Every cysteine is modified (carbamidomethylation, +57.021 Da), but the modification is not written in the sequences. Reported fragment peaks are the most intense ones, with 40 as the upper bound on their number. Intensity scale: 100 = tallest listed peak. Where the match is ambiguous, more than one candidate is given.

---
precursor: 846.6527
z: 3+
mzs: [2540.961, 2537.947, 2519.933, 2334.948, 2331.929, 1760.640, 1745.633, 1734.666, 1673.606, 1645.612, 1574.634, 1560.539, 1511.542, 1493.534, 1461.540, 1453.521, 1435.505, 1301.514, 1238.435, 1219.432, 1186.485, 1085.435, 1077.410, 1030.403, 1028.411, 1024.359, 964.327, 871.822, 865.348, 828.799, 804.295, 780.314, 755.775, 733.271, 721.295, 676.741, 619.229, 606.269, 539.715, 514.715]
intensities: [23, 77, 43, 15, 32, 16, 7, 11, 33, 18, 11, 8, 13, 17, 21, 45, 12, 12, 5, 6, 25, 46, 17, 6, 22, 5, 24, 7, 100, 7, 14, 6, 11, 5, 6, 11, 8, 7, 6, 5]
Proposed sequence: GRCEDGECICDTGYSGDDCGVR, probability 0.99
Calculated mass: 2536.9312 Da
Precursor mass error: +2.0 ppm
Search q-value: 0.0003
Protein: Tenascin-X (TNXB, P22105)
Protein positions: 381-402
Protein's organism: Homo sapiens
Order not shown by the fragments: G1-E7, C19-R22
Marked peaks: y8 at 865.348; p at 2537.947; y10 at 1085.435; b12 at 1453.521; b14 at 1673.606; y11 at 1186.485; b8 at 964.327; y9 at 1028.411; y13 at 1461.540; a14 at 1645.612; b13-NH3 at 1493.534; b9 at 1077.410; b15 at 1760.640; b7 at 804.295; b12-H2O at 1435.505; y12 at 1301.514; y15 at 1734.666; b11(2+) at 676.741; y14 at 1574.634; b13(2+) at 755.775; b10(2+) at 619.229; b15-H2O(2+) at 871.822; y5 at 606.269; b14-NH3(2+) at 828.799; b10-H2O at 1219.432; y6 at 721.295; y9(2+) at 514.715; b18(2+) at 1024.359

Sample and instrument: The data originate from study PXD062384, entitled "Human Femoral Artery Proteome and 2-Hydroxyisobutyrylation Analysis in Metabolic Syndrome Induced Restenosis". Sample organism: Homo sapiens. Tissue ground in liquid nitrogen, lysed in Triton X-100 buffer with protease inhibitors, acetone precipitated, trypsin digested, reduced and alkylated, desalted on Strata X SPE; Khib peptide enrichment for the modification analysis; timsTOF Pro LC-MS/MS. The protease here was trypsin. For these measurements the instrument was timsTOF Pro. Peaks come from MaxQuant's processed lists, in which most multiply charged fragments are given as 1+.